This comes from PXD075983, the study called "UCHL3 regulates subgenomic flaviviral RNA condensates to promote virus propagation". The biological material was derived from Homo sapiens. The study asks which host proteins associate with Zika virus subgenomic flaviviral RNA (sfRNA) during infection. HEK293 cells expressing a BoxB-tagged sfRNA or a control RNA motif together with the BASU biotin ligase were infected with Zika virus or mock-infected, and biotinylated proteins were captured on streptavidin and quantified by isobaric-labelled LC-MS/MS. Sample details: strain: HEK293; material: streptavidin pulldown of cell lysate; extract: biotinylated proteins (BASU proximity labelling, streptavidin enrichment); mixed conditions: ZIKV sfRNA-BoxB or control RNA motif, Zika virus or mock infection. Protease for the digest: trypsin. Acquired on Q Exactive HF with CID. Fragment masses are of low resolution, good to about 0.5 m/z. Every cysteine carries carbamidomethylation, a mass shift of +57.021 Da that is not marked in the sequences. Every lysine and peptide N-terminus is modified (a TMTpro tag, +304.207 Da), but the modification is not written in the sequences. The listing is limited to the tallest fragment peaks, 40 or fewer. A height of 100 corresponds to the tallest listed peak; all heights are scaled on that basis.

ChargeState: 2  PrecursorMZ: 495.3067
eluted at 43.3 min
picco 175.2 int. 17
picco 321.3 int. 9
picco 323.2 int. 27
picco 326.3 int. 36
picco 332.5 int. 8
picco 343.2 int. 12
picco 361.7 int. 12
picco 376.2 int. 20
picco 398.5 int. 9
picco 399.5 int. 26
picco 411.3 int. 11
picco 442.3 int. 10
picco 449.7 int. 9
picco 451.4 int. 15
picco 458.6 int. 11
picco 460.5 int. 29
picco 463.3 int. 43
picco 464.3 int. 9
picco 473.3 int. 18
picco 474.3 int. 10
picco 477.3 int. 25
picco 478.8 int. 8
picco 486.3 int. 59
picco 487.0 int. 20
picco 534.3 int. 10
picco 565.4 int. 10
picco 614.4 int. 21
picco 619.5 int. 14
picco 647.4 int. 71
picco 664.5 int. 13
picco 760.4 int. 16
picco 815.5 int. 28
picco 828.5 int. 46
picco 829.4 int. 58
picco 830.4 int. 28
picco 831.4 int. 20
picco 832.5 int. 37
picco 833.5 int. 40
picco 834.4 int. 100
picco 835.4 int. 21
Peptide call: ATGIPAR (90%)
Monoisotopic mass: 988.5990 Da
Share of listed intensity explained: 28%
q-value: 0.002
Order taken from the database: P5-A6
Peak annotations: 175.2 y1 +R; 343.2 y3 +PA; 614.4 y6 +TGI; 376.2 b1 +A; 477.3 b2 +T; 534.3 b3 +G; 647.4 b4 +I; 815.5 b6 +PA; 619.5 a4; 486.3 prec-H2O++